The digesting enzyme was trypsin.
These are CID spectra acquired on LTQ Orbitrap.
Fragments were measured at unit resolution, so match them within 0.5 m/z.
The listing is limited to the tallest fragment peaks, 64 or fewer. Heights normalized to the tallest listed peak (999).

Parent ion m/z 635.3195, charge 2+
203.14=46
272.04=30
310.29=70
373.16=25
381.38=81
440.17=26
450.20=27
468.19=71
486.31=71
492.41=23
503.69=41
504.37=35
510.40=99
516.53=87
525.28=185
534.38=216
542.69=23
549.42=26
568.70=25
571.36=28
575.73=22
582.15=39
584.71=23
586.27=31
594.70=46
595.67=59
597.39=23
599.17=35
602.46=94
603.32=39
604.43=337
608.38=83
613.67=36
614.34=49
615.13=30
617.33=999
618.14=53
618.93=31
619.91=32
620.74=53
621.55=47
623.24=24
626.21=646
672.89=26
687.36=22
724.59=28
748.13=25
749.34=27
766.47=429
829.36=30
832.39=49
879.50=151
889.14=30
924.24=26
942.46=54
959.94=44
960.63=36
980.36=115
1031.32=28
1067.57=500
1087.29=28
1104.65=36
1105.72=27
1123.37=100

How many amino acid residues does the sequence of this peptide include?
11 residues.

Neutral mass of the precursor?
Neutral mass: 1268.624 Da; formula: (m/z − 1.00728) × 2.

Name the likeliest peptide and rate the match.
TTSTLQQEAYK
Reliability: firm
Lower-ranked matches: none

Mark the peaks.
- 626.21: precursor-H2O^2
- 1067.57: y9
- 766.47: y6
- 604.43: a6
- 534.38: y9^2
- 525.28: y9-H2O^2
- 879.50: y7
- 980.36: y8
- 1123.37: b10
- 510.40: y4
- 381.38: y3
- 486.31: b5-H2O
- 310.29: y2
- 942.46: b9-H2O
- 614.34: b6-H2O
- 203.14: b2
- 960.63: b9
- 504.37: b5
- 749.34: y6-NH3
- 373.16: b4-H2O